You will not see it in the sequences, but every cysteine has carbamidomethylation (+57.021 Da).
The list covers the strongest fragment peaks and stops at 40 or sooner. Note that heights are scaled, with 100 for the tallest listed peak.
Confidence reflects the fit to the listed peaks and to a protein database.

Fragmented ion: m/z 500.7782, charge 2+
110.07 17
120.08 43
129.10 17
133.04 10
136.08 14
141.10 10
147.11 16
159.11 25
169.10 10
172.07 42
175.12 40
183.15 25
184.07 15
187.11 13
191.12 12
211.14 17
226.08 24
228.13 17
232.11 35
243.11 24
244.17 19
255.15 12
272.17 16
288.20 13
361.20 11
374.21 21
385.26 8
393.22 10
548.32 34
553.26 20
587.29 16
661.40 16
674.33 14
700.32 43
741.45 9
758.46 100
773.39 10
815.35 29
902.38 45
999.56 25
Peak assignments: [(175.12, "y1 +R"), (272.17, "y2 +P"), (385.26, "y3 +I"), (548.32, "y4 +Y"), (661.40, "y5 +L"), (758.46, "y6 +P"), (172.07, "b2 +NG"), (243.11, "b3 +A"), (255.15, "y2-NH3"), (226.08, "b3-NH3"), (374.21, "int PLY"), (136.08, "immonium Y")]
Hits: {"NGAPLYIPR": "90%"}
Modified residues: none
Molecular formula: C46H73N13O12
Calculated monoisotopic mass: 999.5502 Da
Intensity explained: 39%
Backbone bonds with an ion: 7 of 8
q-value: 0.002
Neutral mass: 999.542 Da

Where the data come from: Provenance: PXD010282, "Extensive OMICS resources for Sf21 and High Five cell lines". Organisms in this study: Spodoptera frugiperda and Trichoplusia ni. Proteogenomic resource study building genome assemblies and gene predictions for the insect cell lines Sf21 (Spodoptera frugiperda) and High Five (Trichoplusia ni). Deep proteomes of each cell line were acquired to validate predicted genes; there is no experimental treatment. The sample: strain: Sf21; material: cells; extract: tryptic peptides, high pH reversed-phase prefractionated; method: MaxQuant Andromeda peak list, HCD FTMS. The enzyme used for digestion was trypsin. These are deconvoluted peaks, so an ion of higher charge, the precursor included, can appear at its 1+ m/z.